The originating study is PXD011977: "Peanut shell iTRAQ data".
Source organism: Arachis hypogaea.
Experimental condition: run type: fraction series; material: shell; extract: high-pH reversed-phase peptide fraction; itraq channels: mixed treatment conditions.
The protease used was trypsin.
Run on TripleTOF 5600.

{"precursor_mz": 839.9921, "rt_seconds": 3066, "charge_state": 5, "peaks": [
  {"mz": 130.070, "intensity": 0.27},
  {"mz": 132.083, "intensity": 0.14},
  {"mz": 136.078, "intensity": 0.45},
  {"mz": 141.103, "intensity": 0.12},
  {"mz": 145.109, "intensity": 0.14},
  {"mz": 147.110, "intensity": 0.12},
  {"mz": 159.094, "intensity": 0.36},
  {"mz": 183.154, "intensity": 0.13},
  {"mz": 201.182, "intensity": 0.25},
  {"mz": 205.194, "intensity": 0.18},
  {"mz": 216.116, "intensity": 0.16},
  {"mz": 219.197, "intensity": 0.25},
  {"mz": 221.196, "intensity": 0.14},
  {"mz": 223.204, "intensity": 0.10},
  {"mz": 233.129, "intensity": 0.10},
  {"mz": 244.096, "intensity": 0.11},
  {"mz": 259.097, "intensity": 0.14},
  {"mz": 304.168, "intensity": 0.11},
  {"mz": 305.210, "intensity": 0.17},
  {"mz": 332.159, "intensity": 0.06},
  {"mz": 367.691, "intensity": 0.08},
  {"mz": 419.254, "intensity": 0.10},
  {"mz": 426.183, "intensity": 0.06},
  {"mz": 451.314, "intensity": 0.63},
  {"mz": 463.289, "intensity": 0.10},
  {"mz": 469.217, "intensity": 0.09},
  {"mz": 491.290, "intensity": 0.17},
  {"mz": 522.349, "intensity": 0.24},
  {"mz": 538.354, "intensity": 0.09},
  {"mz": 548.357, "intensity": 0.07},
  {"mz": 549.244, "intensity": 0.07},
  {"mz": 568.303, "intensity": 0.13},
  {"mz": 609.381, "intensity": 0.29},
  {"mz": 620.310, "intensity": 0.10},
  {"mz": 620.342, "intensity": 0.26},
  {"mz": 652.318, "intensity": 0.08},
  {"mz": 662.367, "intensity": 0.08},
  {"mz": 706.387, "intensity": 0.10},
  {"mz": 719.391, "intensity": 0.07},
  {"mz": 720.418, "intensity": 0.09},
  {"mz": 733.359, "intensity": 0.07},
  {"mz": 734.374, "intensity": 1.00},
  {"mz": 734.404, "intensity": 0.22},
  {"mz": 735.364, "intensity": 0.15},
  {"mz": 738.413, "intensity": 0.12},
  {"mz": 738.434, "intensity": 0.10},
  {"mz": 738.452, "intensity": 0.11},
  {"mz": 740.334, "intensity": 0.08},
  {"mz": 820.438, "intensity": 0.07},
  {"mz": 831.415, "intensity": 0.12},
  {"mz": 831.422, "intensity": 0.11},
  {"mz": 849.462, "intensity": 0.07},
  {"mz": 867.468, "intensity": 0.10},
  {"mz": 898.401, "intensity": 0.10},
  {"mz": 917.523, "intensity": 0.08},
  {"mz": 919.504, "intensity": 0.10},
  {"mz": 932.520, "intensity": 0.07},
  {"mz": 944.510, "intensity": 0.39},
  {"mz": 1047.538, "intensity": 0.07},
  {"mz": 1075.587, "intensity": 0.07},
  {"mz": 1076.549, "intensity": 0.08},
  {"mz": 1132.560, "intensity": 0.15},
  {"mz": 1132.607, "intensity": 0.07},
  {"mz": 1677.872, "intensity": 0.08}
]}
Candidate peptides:
1. [iTRAQ8plex]-WENPLMGWTSTGDPYAHVGDSALYFDNEESAK[iTRAQ8plex]	high, 90%
Formula: C174[13C]14H271N45[15N]2O60S | Precursor mass error: -11.7 ppm | Matched intensity: 49% | Bonds covered: 11 of 31 | Observed mass: 4194.924 Da
Ions assigned: 136.078 -> immonium Y; 159.094 -> immonium W; 305.210 -> intact tag; 332.159 -> internal PYA; 451.314 -> y_1; 463.289 -> a_1; 469.217 -> internal PYAH; 491.290 -> b_1; 522.349 -> y_2; 609.381 -> y_3; 620.342 -> b_2; 706.387 -> a_3; 720.418 -> y_4-H2O; 734.374 -> b_3; 738.434 -> y_4; 831.422 -> b_4; 849.462 -> y_5-H2O; 867.468 -> y_5; 944.510 -> b_5; 1132.560 -> b_7